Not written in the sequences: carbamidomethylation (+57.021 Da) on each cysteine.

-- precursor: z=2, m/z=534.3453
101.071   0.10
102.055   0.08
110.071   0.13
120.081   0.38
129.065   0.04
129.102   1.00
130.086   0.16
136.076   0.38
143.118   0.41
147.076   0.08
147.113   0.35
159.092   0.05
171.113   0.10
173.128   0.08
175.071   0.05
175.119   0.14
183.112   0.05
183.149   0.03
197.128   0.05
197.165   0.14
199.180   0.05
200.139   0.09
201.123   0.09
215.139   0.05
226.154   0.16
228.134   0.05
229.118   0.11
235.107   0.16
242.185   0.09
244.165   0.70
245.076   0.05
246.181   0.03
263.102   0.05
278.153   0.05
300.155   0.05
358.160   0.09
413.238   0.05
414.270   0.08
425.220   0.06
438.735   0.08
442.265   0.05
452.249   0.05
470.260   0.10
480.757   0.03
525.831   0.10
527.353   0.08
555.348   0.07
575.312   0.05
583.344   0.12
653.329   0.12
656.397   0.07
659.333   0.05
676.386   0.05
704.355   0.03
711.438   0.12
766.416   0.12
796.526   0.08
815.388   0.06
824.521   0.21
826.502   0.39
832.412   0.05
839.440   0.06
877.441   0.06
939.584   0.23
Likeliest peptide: KLGLELGLPK, 0.99
Modified residues: none
Chemical formula: C50H90N12O13
Monoisotopic mass: 1066.6750 Da
Intensity explained: 48%
Backbone bonds with an ion: 8 of 9
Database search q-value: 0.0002
Neutral mass: 1066.676 Da
Order not fixed by the main ion series: G3-L4
Marked peaks: y1+ at 147.113, y2+ at 244.165, y4+ at 414.270, y5+ at 527.353, y6+ at 656.397, y8+ at 826.502, y9+ at 939.584, b2+ at 242.185, b7+ at 711.438, b8+ at 824.521, y1-H2O+ at 129.102, y1-NH3+ at 130.086, y2-H2O+ at 226.154, a8+ at 796.526, p-NH3++ at 525.831, int(GLE) at 300.155, int(LGLE) at 413.238, Imm-E at 102.055

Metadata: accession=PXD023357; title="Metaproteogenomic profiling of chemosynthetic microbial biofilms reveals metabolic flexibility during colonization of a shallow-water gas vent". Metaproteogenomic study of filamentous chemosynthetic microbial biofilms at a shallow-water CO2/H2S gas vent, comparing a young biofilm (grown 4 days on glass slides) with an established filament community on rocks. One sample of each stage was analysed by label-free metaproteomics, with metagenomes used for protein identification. Experimental condition: organism: microbial mat metagenome (Epsilon- and Gammaproteobacteria); material: filamentous microbial biofilm; setting: shallow-water marine gas vent, about 3 m depth; extract: total protein, Laemmli buffer and urea, in-gel trypsin digest; method: label-free nanoLC-MS/MS, C18, Q Exactive HF, data-dependent acquisition. Protease used: trypsin.